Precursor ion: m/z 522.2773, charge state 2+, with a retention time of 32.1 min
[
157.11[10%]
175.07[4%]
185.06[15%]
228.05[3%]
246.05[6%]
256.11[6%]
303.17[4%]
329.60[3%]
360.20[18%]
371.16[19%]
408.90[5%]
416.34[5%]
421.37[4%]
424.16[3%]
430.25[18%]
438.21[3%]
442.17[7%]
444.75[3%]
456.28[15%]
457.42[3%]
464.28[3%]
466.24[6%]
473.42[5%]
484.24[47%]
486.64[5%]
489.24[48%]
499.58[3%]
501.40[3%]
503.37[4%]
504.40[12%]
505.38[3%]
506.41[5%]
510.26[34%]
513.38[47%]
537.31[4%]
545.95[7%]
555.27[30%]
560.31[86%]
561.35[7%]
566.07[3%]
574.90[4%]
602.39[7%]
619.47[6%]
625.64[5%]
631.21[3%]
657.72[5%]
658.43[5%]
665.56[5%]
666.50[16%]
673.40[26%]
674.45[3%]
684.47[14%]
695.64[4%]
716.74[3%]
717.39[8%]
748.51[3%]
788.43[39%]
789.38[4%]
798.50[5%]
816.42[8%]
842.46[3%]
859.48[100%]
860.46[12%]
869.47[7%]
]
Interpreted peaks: {"a2 or y1-H2O": 157.11, "y1": 175.07, "b2": 185.06, "b3": 256.11, "y3": 360.20, "b4": 371.16, "y8++": 430.25, "a5": 456.28, "b5-H2O": 466.24, "b5": 484.24, "y4": 489.24, "prec-H2O++": 513.38, "b6-H2O": 537.31, "b6": 555.27, "y5": 560.31, "y5 M+1": 561.35, "y6": 673.40, "y6 M+1": 674.45, "b7": 684.47, "y7": 788.43, "y7 M+1": 789.38, "b8": 798.50, "y8-NH3": 842.46, "y8": 859.48, "y8 M+1": 860.46, "b9": 869.47}
Best match: AIADLAENAR - 99%
Chemical formula: C43H74N14O16
Calculated mass: 1042.5407 Da
Precursor error: -0.6 ppm
Explained intensity: 73%
Observed mass: 1042.540 Da
Stretches of unproven order: A1-I2

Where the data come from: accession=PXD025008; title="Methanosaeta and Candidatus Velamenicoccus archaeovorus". Digestion of the proteins employed trypsin. Acquired on LTQ Orbitrap Velos with CID. MS2 resolution: low (0.5 m/z tolerance).